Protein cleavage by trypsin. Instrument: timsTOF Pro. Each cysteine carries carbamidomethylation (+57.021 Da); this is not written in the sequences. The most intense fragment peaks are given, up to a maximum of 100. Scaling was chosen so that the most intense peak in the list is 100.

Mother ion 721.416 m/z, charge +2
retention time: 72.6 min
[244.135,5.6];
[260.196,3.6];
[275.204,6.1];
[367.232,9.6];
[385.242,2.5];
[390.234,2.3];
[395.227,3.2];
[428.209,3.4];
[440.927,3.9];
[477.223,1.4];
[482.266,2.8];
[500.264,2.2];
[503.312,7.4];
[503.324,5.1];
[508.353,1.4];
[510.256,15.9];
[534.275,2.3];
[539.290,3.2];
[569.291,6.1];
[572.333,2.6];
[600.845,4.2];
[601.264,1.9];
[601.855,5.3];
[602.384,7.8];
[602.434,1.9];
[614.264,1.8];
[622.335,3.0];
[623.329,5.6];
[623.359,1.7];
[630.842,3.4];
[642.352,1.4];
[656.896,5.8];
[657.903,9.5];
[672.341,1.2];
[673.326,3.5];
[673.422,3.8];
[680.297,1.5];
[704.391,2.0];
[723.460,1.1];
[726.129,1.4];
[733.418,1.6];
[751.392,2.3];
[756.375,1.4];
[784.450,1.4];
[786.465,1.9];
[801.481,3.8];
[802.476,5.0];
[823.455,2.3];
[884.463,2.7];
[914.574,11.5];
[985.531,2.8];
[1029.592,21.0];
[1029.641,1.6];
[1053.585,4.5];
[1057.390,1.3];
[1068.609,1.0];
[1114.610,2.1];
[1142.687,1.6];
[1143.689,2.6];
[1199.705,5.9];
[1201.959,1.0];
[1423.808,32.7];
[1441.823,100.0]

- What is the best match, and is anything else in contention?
  ELGIDLQAVLDKK
Confidence in the match: 0.99

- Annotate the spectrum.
  1441.823 p; 1029.592 y9; 510.256 b5-H2O; 914.574 y8; 602.384 y5; 275.204 y2; 1199.705 y11; 656.896 y12++; 623.329 b6-H2O; 503.324 y4; 673.422 y6; 801.481 y7; 395.227 b4-H2O; 390.234 y3; 751.392 b7-H2O; 1142.687 y10; 784.450 y7-NH3